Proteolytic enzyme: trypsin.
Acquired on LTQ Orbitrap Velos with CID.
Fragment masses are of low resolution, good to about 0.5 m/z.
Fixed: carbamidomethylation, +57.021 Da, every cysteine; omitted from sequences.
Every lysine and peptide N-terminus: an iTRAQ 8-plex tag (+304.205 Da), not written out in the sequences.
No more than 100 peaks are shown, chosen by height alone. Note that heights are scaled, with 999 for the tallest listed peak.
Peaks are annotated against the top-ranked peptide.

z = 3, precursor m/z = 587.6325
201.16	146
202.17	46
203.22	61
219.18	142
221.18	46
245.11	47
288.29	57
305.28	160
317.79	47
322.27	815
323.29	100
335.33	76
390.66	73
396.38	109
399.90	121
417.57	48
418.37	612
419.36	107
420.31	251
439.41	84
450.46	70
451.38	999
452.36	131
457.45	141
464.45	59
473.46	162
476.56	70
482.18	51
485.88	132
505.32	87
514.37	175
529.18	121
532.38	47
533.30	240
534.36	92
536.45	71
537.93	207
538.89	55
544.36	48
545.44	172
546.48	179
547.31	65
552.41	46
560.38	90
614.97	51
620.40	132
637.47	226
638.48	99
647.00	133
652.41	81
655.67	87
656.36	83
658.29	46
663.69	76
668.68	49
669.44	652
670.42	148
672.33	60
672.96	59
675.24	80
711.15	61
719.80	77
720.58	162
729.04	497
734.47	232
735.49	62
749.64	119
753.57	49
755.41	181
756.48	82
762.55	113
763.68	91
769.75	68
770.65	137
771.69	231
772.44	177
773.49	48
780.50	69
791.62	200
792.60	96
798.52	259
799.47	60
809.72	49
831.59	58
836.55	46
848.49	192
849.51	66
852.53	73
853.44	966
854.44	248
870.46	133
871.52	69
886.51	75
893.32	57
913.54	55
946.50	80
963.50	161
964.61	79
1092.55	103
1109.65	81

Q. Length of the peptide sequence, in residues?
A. A total of 10 residues.

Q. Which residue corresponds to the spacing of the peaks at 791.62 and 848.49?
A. A residue mass of 57.02, that of glycine (G), matches the observed gap of 56.87.

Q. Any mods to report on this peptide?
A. The answer is yes: dioxidation on W9.

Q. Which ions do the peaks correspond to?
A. 451.38 [y1 +K] | 669.44 [y2 +W(diox)] | 798.52 [y3 +E] | 399.90 [y3²⁺] | 913.54 [y4 +D] | 457.45 [y4²⁺] | 485.88 [y5²⁺ +G] | 514.37 [y6²⁺ +G] | 614.97 [y8²⁺ +SN] | 672.33 [y9²⁺ +D] | 418.37 [b1 +I] | 533.30 [b2 +D] | 620.40 [b3 +S] | 734.47 [b4 +N] | 791.62 [b5 +G] | 396.38 [b5²⁺] | 848.49 [b6 +G] | 963.50 [b7 +D] | 1092.55 [b8 +E] | 652.41 [y2-NH3] | 780.50 [y3-H2O] | 946.50 [b7-NH3] | 473.46 [b7-H2O²⁺] | 537.93 [b8-H2O²⁺] | 647.00 [b9-H2O²⁺] | 505.32 [a2 or y6-H2O²⁺] | 419.36 [b1 iso1] | 452.36 [y1 iso1] | 534.36 [b2 iso1] | 670.42 [y2 iso1] | 735.49 [b4 iso1] | 792.60 [b5 iso1] | 799.47 [y3 iso1] | 849.51 [b6 iso1] | 964.61 [b7 iso1]

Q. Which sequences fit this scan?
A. IDSNGGDEW(diox)K
Est. probability: 90%